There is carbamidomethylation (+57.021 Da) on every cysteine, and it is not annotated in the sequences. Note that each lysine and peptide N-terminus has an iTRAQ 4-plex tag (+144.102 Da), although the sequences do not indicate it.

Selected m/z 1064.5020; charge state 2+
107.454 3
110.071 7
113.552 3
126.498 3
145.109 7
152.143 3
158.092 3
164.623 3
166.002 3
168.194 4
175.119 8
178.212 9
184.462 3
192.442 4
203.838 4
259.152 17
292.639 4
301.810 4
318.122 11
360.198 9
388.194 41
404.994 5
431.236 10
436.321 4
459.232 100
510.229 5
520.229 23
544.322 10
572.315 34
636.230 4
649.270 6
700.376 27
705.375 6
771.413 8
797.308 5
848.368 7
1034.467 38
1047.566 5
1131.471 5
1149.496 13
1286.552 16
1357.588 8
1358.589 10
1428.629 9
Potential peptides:
- NEAIQAAHDSVAQEGQCR | 0.99
Chemical formula: C82[13C]3H138N29[15N]O32S
Monoisotopic mass: 2126.9885 Da
Precursor error: +0.4 ppm
Share of listed intensity explained: 82%
Bonds covered: 13 of 17
Protein: Ubiquitin carboxyl-terminal hydrolase isozyme L1 (Uchl1, Q9R0P9)
Position in protein: 136-153
Protein's organism: Mus musculus
Neutral mass: 2126.989 Da
Annotated peaks:
110.07  imm. H
145.11  intact tag
158.09  y1-NH3
175.12  y1
259.15  b1
318.12  y2-NH3
360.20  a2
388.19  b2
431.24  a3
459.23  b3
520.23  y4
544.32  a4
572.32  b4
649.27  y5
700.38  b5
771.41  b6
848.37  y7
1034.47  y9
1149.50  y10
1286.55  y11
1357.59  y12
1358.59  y12 isotope
1428.63  y13

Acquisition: Taxonomy: Mus musculus. The sample: material: sperm; itraq mix: Cmtm4 knockout and wild type. The proteins underwent trypsin digestion. These spectra were measured on Q Exactive.